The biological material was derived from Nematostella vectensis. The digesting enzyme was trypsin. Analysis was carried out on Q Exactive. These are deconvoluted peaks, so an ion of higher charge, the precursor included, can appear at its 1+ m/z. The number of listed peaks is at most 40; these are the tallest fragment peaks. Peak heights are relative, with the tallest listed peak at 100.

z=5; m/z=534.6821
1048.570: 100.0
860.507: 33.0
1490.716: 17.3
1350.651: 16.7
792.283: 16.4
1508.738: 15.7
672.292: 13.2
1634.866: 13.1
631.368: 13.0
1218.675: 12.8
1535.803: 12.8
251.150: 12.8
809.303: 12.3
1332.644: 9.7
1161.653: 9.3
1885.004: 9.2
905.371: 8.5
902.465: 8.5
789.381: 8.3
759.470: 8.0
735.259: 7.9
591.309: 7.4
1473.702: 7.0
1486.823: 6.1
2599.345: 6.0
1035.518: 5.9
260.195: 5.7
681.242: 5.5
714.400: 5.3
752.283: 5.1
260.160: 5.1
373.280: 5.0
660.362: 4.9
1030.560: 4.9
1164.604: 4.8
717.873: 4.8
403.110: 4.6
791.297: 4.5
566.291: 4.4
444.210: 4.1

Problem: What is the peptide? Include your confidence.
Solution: ADKENNILHVTDTGIGMTKEELIK, 0.99

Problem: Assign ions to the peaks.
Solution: {"251.150": "int. LH", "260.195": "y2+", "373.280": "y3+", "444.210": "b4+", "591.309": "y16+++", "631.368": "y5+", "660.362": "y12++", "672.292": "b6+", "717.873": "y13++", "759.470": "y6+", "860.507": "y7+", "1030.560": "y9-H2O+", "1035.518": "b9+", "1048.570": "y9+", "1161.653": "y10+", "1218.675": "y11+", "1332.644": "b12-H2O+", "1350.651": "b12+", "1490.716": "b14-H2O+", "1508.738": "b14+", "1535.803": "y14+", "1634.866": "y15+", "1885.004": "y17+"}

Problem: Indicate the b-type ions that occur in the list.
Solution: b4, b6, b9, b12 and b14.

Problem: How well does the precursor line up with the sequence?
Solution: Compared with the calculated m/z (534.6821), the error amounts to 0.0 ppm.